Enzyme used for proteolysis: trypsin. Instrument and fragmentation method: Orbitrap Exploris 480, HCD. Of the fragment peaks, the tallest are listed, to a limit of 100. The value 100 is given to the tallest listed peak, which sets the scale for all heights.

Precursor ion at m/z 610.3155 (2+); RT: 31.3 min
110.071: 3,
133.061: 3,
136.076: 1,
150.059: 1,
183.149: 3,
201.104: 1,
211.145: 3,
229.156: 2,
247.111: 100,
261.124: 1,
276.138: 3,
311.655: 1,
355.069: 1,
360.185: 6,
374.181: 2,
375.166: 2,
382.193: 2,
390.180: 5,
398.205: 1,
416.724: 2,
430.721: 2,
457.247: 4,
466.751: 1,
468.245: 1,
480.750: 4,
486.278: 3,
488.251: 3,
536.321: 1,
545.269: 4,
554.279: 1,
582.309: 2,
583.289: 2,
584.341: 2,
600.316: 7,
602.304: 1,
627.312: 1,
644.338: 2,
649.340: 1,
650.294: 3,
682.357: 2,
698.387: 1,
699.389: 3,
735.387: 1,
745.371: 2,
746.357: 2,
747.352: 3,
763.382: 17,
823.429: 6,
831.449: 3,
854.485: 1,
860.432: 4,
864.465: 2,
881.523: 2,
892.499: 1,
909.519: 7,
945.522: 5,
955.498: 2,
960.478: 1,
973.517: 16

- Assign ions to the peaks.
  247.11 (y2); 763.38 (b6); 973.52 (b8); 909.52 (b8-CH4SO); 945.52 (a8); 390.18 (b3); 860.43 (b7); 457.25 (y4); 650.29 (b5); 488.25 (internal NPYL); 211.15 (internal LP); 276.14 (b2); 183.15 (internal LP-CO); 746.36 (b6-NH3); 745.37 (b6-H2O); 375.17 (internal NPY); 430.72 (b7^2); 584.34 (internal PYLPL); 955.50 (b8-H2O); 382.19 (b6^2); 735.39 (a6); 261.12 (internal PY); 150.06 (y1); 136.08 (Y immonium)

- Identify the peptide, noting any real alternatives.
  M(+15.99)KNPYLPLPM
Probability correct: 99%

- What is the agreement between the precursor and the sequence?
  The error is +1.9 ppm, given a calculated m/z of 610.3143.